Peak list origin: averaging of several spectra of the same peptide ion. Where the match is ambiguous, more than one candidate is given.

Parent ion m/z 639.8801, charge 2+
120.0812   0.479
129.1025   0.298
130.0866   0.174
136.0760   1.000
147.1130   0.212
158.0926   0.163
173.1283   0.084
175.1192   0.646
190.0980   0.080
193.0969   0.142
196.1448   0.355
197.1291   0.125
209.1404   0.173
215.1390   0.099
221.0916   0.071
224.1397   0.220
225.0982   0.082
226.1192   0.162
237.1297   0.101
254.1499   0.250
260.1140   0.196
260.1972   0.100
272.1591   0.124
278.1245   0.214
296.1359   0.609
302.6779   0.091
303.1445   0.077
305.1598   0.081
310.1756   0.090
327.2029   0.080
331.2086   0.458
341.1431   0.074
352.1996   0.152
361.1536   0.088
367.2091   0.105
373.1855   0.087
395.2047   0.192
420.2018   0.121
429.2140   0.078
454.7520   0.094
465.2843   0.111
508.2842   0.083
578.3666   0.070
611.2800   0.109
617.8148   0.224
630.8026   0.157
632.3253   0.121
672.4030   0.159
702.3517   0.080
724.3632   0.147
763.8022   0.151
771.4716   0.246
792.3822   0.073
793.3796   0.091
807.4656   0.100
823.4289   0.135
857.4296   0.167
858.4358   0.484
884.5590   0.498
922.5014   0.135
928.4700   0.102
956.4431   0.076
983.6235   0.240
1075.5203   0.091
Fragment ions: y(1)-17 at 158.0926, y(1) at 175.1192, b(3)-18 at 278.1245, b(3) at 296.1359, y(3) at 331.2086, a(4) at 367.2091, b(4) at 395.2047, y(4)-17 at 429.2140, b(5) at 508.2842, y(6) at 672.4030, y(7) at 771.4716, y(8) at 884.5590, y(9) at 983.6235
Peptide call: ASHVLVLIDGVR
Confidence in the match: 99%
Modifications: none
Chemical formula: C57H99N17O16
Monoisotopic mass: 1277.7456 Da
Protein match: Vitamin B12 transporter BtuB (btuB, P06129)
Position in protein: 93-104
Organism: Escherichia coli
Order taken from the database: A1-H3, L7-D9, G10-V11

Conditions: Species: Escherichia coli. Fragmentation method: HCD.